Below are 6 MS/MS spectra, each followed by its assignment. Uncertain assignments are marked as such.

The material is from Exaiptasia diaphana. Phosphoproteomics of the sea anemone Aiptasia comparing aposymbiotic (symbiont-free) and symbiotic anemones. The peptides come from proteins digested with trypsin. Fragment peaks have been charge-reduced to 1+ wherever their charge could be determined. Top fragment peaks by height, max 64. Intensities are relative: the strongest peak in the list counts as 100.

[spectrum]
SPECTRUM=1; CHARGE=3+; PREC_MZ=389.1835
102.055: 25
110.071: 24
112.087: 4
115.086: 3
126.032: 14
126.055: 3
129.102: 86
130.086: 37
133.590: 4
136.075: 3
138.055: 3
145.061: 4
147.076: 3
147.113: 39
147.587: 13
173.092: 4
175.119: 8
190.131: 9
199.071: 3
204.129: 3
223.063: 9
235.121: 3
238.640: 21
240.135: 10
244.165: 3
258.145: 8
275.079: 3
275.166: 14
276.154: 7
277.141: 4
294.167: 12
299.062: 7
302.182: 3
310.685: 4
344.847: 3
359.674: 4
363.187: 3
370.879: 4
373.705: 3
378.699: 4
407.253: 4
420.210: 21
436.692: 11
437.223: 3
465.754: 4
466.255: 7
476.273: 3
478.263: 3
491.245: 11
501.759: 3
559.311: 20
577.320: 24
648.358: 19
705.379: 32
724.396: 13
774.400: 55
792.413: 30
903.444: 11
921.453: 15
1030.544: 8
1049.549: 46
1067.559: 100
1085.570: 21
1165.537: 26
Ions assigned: 102.055 = immonium E, 110.071 = immonium H, 112.087 = immonium R-NH3, 129.102 = y1-H2O, 130.086 = y1-NH3, 145.061 = internal GS, 147.113 = y1, 147.587 = b2++, 173.092 = y3-H2O++, 204.129 = b3++, 238.640 = b4-H3PO4++, 258.145 = y2-H2O, 276.154 = y2, 277.141 = b2-NH3, 294.167 = b2, 363.187 = y3, 407.253 = b3, 420.210 = y4, 436.692 = y8++, 465.754 = y9-H3PO4++, 476.273 = b4-H3PO4, 491.245 = y5, 577.320 = b5-H3PO4, 648.358 = b6-H3PO4, 705.379 = b7-H3PO4, 774.400 = y8-H3PO4, 792.413 = b8-H3PO4, 921.453 = b9-H3PO4, 1165.537 = precursor
What it could be:
- HRLS(+79.97)TAGSEK	95%
Formula: C44H77N16O19P
Matched intensity: 60%

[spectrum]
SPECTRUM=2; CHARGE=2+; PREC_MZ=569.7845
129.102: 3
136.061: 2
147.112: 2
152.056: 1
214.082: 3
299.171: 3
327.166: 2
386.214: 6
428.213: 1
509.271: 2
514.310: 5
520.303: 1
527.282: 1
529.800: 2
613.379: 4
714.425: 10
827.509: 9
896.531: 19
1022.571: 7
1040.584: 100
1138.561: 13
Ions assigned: 214.082 = b3-H3PO4, 327.166 = b4-H3PO4, 386.214 = y3, 428.213 = b5-H3PO4, 514.310 = y4, 527.282 = b6-H3PO4, 613.379 = y5, 714.425 = y6, 827.509 = y7, 896.531 = y8-H3PO4, 1138.561 = precursor
What it could be:
- SGS(+79.97)ITVKPNR	75%
- S(+79.97)GSITVKPNR	25%
Too few site-determining ions to place the modification firmly.

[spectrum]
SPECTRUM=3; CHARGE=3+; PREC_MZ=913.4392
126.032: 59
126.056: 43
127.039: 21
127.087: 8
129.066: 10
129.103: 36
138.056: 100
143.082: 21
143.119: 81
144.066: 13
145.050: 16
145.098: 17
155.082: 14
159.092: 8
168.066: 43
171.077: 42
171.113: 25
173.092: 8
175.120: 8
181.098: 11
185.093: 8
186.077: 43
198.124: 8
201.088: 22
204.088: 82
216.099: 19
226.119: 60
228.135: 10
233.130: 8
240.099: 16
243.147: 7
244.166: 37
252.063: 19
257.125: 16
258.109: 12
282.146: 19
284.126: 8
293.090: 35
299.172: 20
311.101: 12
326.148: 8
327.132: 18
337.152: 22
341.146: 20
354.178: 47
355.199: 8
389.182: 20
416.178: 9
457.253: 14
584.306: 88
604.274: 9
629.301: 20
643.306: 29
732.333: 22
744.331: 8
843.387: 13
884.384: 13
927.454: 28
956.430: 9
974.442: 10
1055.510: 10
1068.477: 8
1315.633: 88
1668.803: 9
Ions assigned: 129.103 = y1-H2O, 173.092 = a2, 201.088 = b2, 244.166 = y2, 282.146 = b3-H2O, 299.172 = internal AVQ, 341.146 = internal QPD, 354.178 = internal QPQ, 355.199 = y3-NH3, 389.182 = internal QPY, 416.178 = internal SQEA, 584.306 = y5, 604.274 = internal PYQSQ, 643.306 = b6, 732.333 = internal PYQSQQ, 843.387 = b8, 927.454 = y8, 1055.510 = y9, 1315.633 = y11, 1668.803 = y14
What it could be:
- EAVQSQEAVQPQQPYQSQQPDQPK	90%
Formula: C116H180N34O43
Matched intensity: 34%

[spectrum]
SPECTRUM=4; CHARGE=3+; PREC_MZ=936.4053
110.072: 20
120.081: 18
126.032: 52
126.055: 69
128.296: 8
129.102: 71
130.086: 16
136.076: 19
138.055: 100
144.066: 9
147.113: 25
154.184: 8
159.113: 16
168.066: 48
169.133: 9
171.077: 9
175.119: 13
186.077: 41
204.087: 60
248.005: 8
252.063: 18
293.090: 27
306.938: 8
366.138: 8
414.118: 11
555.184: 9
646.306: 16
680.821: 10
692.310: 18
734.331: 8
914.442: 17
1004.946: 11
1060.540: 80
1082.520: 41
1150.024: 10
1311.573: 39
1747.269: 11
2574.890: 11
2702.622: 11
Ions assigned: nothing assigned
What it could be: no reliable match

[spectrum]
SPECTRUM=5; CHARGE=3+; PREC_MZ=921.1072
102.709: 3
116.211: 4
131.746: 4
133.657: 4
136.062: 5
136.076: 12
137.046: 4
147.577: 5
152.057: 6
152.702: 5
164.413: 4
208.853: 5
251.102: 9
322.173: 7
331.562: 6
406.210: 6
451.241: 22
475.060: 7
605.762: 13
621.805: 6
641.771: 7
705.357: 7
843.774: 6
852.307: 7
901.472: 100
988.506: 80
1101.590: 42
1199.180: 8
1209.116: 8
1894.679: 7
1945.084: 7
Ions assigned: 136.076 = immonium Y, 251.102 = a2, 451.241 = y8++, 705.357 = y6, 901.472 = y8, 988.506 = y9, 1101.590 = y10
What it could be:
- DYGNNNYLQQLSSYLSPVLQDSSR	60%

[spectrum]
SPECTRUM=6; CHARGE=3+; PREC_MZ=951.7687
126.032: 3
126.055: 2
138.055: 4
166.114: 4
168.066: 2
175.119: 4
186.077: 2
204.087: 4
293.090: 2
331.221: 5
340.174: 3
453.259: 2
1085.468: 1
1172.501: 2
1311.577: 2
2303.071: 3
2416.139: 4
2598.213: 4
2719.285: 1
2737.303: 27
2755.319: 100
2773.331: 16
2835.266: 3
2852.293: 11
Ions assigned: nothing assigned
What it could be: no reliable match